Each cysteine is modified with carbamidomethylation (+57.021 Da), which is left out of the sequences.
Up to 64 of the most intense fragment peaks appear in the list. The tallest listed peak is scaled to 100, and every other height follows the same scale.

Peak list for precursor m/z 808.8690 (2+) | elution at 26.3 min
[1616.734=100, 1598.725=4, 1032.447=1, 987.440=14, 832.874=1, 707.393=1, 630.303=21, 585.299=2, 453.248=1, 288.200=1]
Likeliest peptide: EALRDETGDPWDGR, probability 60%
Fragment assignments: b4-NH3 (453.248); b5 (585.299); y5 (630.303); b9 (987.440); y9 (1032.447); prec (1616.734)

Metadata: The sample was taken from Caulobacter vibrioides NA1000. Sample conditions: strain: NA1000; material: whole cells. The digest was prepared with trypsin. Instrument | timsTOF Pro.